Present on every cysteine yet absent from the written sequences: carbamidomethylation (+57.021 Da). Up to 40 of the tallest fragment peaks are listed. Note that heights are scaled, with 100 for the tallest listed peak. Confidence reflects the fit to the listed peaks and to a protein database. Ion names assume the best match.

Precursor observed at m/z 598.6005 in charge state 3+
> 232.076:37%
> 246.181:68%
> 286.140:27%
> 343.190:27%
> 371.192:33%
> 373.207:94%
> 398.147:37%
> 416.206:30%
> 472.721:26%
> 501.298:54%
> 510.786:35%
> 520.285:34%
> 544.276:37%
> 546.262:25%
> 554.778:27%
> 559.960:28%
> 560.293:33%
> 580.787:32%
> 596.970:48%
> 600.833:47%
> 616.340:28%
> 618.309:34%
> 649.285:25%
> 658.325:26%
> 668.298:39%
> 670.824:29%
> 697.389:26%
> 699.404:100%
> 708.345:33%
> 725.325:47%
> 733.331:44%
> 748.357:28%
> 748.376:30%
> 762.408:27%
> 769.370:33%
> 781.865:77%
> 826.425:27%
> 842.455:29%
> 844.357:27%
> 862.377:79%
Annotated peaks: y2+ (246.181), y6+ (618.309), y7+ (733.331), y8+ (862.377), y10++ (546.262), y12++ (668.298), y13++ (725.325), y14++ (781.865), b2+ (232.076), y8-H2O+ (844.357)
Possible peptides:
1. CALNEDTKEN(deam)GDEAVK (prob. 0.99)
Elemental formula: C71H116N20O32S
Monoisotopic mass: 1792.7785 Da
Precursor mass error: +0.6 ppm
Matched intensity: 30%
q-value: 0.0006
Order not fixed by the main ion series: C1-A2, E5-D6, T7-K8, G11-A14, V15-K16

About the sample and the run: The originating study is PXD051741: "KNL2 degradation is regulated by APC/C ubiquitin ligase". The sample derives from Arabidopsis thaliana. Recorded for this sample: extract: IgG bead affinity purification, in-gel tryptic digest. The protease used was trypsin. The instrument in this experiment was maXis.